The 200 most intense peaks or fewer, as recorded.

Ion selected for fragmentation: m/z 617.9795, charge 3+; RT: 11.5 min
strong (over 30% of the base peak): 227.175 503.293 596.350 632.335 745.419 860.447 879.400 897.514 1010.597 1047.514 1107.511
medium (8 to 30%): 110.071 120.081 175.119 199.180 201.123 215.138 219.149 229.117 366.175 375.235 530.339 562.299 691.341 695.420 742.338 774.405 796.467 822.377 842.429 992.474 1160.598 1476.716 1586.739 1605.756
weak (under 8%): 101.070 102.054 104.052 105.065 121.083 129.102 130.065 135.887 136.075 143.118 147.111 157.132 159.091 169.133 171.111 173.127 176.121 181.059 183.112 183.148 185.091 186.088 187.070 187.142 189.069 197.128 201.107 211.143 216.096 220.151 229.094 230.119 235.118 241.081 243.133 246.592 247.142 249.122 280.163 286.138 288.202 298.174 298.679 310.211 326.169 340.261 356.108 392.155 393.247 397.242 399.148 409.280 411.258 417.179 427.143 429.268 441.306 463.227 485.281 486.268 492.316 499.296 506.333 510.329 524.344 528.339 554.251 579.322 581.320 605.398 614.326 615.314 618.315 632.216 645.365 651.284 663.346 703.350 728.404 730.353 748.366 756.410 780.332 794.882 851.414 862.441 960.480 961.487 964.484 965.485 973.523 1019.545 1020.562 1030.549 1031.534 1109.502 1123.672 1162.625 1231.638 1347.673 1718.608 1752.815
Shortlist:
  VEHPVEMGLDLEQSLR, 0.99
Measured neutral mass: 1850.917 Da
Order not shown by the fragments: V1-E2
Explained peaks:
m/z 101.070: immonium Q
m/z 102.054: immonium E
m/z 104.052: immonium M
m/z 110.071: immonium H
m/z 143.118: internal GL-28
m/z 169.133: internal PV-28
m/z 171.111: internal GL
m/z 175.119: y1
m/z 176.121: y1 13C
m/z 189.069: internal MG
m/z 197.128: internal PV
m/z 201.123: a2
m/z 215.138: internal LE-28
m/z 216.096: internal QS
m/z 229.117: b2
m/z 230.119: b2 13C
m/z 235.118: internal HP
m/z 243.133: internal LE
m/z 286.138: internal GLD
m/z 288.202: y2
m/z 326.169: internal PVE
m/z 366.175: b3
m/z 375.235: y3
m/z 417.179: internal VEMG
m/z 463.227: b4
m/z 485.281: y4-18
m/z 486.268: y4-17
m/z 503.293: y4
m/z 562.299: b5
m/z 614.326: y5-18
m/z 615.314: y5-17
m/z 632.335: y5
m/z 663.346: a6
m/z 691.341: b6
m/z 730.353: b13-18^2
m/z 745.419: y6
m/z 822.377: b7
m/z 842.429: y7-18
m/z 860.447: y7
m/z 879.400: b8
m/z 964.484: a9
m/z 965.485: a9 13C
m/z 973.523: y8
m/z 992.474: b9
m/z 1030.549: y9
m/z 1107.511: b10

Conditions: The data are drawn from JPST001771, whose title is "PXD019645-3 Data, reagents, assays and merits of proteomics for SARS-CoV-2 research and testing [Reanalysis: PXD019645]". Recorded for this sample: material: cells. The protein sample was treated with trypsin for digestion. Data acquired on Orbitrap Fusion Lumos.